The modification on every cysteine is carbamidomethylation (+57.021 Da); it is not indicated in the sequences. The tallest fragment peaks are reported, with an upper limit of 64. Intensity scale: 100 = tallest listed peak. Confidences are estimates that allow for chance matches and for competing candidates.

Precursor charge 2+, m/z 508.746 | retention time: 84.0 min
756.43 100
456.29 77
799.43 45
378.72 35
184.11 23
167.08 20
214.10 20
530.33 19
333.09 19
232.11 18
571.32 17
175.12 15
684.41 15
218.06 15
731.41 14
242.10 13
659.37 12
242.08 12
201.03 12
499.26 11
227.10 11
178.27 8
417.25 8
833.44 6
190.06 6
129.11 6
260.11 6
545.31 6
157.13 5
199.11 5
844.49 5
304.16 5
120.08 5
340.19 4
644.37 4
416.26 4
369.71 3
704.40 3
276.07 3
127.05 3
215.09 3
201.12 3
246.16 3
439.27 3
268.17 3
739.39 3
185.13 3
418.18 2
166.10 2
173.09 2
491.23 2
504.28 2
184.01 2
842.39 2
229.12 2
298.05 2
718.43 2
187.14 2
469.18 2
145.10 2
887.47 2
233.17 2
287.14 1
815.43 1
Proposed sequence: GCDLDPLAR
Confidence: confident, 99%
Calculated monoisotopic mass: 1015.4757 Da; Explained intensity: 32%; Bonds covered: 6 of 8; Source protein: Probable aminopeptidase P protein (RHE_CH02827, Q2K6E1); Organism: Rhizobium etli; Precursor neutral mass: 1015.477 Da
Explained peaks: [(175.12, "y1"), (190.06, "a2"), (218.06, "b2"), (246.16, "y2"), (333.09, "b3"), (439.27, "y4-NH3"), (456.29, "y4"), (571.32, "y5"), (684.41, "y6"), (799.43, "y7")]

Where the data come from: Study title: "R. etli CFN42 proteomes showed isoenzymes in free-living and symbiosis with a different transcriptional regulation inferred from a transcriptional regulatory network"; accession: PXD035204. Organism: Rhizobium etli CFN 42. Conditions of this sample: strain: CFN42; material: free-living cells; setting: free-living culture; time: 6 h growth; medium: minimal medium with ammonium chloride and succinate. The sample was digested using trypsin. These are HCD spectra acquired on LTQ.